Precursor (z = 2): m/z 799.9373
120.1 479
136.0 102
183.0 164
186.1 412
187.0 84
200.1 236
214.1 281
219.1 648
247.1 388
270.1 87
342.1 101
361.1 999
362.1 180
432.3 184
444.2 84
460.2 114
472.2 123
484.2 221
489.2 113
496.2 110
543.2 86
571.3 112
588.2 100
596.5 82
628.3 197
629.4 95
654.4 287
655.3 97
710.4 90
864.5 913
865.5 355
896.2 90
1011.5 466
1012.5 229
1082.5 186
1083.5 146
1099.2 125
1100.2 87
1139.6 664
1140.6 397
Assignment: FVNVGAFPIGIDVDK[Label:13C(6)15N(2)]
ID confidence: very high
Next best: -
Chemical formula: C69[13C]6H115N15[15N]2O21
Precursor mass error: +0.3 ppm
Matched intensity: 69%
Bond coverage: 9 of 14
From protein: Alpha,alpha-trehalose-phosphate synthase [UDP-forming] 56 kDa subunit (TPS1, Q00764)
Taxon: Saccharomyces cerevisiae
Order not fixed by the main ion series: F1-V2, P8-I9, G10-I11, D12-V13, D14-K15
Ion assignments: 270.1 [y2 +DK[Label:13C(6)15N(2)]]; 484.2 [y4 +DV]; 654.4 [y6 +GI]; 864.5 [y8 +PI]; 1011.5 [y9 +F]; 1082.5 [y10 +A]; 1139.6 [y11 +G]; 247.1 [b2 +FV]; 361.1 [b3 +N]; 460.2 [b4 +V]; 588.2 [b6 +GA]; 571.3 [b6-17]; 219.1 [a2]; 432.3 [a4]; 489.2 [a5]; 362.1 [b3+i]; 655.3 [y6+i]; 865.5 [y8+i]; 1012.5 [y9+i]; 1083.5 [y10+i]; 1140.6 [y11+i]

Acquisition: Taxonomy: Saccharomyces cerevisiae. Conditions of this sample: material: chromatin fraction. Proteolysis was carried out with trypsin. The instrument was Orbitrap Fusion, and the fragmentation method was HCD. Fragment masses are of low resolution, good to about 0.5 m/z.